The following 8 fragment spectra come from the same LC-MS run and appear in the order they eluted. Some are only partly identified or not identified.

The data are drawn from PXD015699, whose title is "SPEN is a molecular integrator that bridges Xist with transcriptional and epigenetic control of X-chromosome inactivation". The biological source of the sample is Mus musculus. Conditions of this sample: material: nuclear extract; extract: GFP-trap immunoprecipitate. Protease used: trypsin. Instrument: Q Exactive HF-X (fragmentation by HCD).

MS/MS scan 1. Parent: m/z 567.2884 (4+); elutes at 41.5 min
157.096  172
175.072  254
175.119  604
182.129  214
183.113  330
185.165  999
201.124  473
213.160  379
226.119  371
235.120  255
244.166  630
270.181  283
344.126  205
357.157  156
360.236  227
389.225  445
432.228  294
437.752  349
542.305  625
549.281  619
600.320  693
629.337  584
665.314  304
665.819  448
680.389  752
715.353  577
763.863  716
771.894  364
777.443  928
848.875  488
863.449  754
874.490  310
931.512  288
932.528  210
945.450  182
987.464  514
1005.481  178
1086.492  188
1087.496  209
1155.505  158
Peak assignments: b5 = 600.320, y5 = 542.305, y1 = 175.119, y6 = 629.337, b13(2+) = 715.353, y12(3+) = 432.228
Call: TRRDASGDLLNTEAHSAPAQR [90%]
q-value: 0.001 | Species: Mus musculus

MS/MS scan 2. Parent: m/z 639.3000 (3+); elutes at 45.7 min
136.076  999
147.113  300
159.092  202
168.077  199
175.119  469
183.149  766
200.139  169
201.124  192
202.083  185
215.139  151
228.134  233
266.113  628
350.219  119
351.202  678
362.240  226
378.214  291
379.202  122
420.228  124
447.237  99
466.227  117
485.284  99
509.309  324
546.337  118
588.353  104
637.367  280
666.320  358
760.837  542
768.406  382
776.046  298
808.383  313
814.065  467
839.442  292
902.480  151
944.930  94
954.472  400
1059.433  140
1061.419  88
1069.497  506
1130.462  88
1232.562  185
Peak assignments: immonium Y = 136.076, b3-17 = 266.113, y13(2+) = 760.837, y9 = 1069.497, y8 = 954.472, y6 = 768.406, b7-18 = 666.320, y4 = 509.309, y1 = 147.113, y7 = 839.442, b4-18 = 378.214, y5 = 637.367, y3 = 362.240, b2-18 = 168.077, internal IS = 201.124, internal SN = 202.083, y10 = 1232.562, b10-18 = 1059.433, y7(2+) = 420.228, b4-17 = 379.202, b5-17 = 466.227
Call: QGPISSNYDDAMQFSKK [99%]
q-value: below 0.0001 | Species: Mus musculus

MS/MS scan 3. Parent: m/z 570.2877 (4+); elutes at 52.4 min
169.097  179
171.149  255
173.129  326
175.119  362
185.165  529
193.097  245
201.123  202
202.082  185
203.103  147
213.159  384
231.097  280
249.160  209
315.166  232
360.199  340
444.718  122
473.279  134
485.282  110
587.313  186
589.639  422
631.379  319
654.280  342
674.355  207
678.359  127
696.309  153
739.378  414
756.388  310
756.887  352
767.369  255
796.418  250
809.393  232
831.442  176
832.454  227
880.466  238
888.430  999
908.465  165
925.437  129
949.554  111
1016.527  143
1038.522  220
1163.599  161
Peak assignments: b9 = 888.430, y12(2+) = 739.378, y1 = 175.119, internal ISN = 315.166, y14(2+) = 831.442, y9 = 1163.599, y8 = 1016.527, y7(2+) = 444.718
Call: NGSFNPAISNIFKPTSQHYR [90%]
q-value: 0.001 | Species: Mus musculus

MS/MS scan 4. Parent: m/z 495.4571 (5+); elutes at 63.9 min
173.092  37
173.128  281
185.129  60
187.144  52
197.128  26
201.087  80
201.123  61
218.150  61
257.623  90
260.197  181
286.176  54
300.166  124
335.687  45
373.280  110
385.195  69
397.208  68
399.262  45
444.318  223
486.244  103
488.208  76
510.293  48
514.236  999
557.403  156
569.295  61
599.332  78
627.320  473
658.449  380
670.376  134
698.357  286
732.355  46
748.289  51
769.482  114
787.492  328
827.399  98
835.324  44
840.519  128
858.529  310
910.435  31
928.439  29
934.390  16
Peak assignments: b6-18 = 627.320, y2 = 260.197, y3 = 373.280, y10-17(2+) = 599.332, b2 = 185.129, y3(2+) = 187.144, b4 = 399.262
Call: AILTMDEQEDLPKDMLEQLLK [60%]
Probable second peptide in the scan: NRNELAETLALLK (3+), giving b3 = 385.195, y4 = 444.318, b4 = 514.236, y5 = 557.403, y6 = 658.449, b6 = 698.357, y7 = 787.492, b7 = 827.399, y8 = 858.529

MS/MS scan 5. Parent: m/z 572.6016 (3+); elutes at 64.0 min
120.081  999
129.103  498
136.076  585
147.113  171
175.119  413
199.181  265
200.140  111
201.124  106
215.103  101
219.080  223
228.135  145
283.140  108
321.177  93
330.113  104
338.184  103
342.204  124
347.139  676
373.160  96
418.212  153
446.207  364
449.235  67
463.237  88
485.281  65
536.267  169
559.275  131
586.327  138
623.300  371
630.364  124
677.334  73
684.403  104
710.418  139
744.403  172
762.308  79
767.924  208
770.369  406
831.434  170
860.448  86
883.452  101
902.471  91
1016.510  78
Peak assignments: immonium F = 120.081, y1-18 = 129.103, y7 = 770.369, y6 = 623.300, y1 = 147.113, y5 = 536.267, y8 = 883.452, y3 = 321.177, b8 = 762.308, y4 = 449.235
Call: SGQSALCDALFSSQSSK [99%]
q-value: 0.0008 | Species: Mus musculus

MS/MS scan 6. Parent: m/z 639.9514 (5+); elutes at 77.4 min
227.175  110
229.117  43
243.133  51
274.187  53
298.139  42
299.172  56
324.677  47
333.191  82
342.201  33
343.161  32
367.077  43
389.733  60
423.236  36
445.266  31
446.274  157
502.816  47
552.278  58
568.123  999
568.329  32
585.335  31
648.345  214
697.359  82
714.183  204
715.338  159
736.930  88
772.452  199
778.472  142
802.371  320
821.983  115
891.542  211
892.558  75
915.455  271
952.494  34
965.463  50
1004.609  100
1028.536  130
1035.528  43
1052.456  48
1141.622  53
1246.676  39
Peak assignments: y5 = 648.345, y13(2+) = 772.452, y14(2+) = 821.983, b2 = 227.175, y12(2+) = 736.930, b9-17(2+) = 552.278, internal QVA = 299.172, y5(2+) = 324.677, y10 = 1246.676, y3 = 423.236, b3 = 342.201, internal DLN = 343.161, y7(2+) = 445.266
Call: LLDLNMKEYTGFQVALLNKDLKPQTFR [90%]
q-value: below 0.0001 | Species: Mus musculus

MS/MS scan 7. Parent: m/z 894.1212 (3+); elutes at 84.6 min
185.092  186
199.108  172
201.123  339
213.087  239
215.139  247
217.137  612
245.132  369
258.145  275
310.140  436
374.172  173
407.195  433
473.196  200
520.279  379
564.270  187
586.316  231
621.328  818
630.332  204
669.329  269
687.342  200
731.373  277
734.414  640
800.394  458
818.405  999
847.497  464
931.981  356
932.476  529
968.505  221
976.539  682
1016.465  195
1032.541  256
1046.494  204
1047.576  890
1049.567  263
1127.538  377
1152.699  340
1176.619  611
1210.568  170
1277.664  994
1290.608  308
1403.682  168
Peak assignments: b7 = 818.405, y11 = 1277.664, y9 = 1047.576, y5 = 621.328, y8 = 976.539, y6 = 734.414, a2 = 217.137, y10 = 1176.619, y16(2+) iso1 = 932.476, y7 = 847.497, b7-18 = 800.394, internal PPD = 310.140, y3 = 407.195, y4 = 520.279, b10 = 1127.538, b2 = 245.132, y16(2+) = 931.981, b11 = 1290.608, b6 = 731.373, y2-18 = 258.145, internal LT = 215.139, internal PD = 213.087, b5 = 630.332, b10(2+) = 564.270, internal SP = 185.092, b3 = 374.172, b12 = 1403.682
Call: MLEKQTSPPDYLTEAELITLMEK [99%]
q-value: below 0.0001 | Species: Mus musculus

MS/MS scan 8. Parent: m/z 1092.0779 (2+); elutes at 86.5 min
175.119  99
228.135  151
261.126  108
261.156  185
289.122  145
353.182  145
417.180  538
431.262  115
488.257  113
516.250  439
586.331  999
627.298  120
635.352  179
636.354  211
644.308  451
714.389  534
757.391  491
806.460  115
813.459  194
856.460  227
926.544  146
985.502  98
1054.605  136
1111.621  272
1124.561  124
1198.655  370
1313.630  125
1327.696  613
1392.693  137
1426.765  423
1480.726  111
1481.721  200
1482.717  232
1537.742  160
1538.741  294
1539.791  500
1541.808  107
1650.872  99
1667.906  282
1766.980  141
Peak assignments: b5 = 586.331, b12 = 1327.696, y11 = 1198.655, y10 = 1111.621, y8 = 856.460, b9 = 985.502
Call: LPLDFSNTPSRVENANLPAK [40%]; alternatively DVKLPVQLQRAM(ox)AAEAEAAR [20%]
The fragments do not clearly separate these candidates.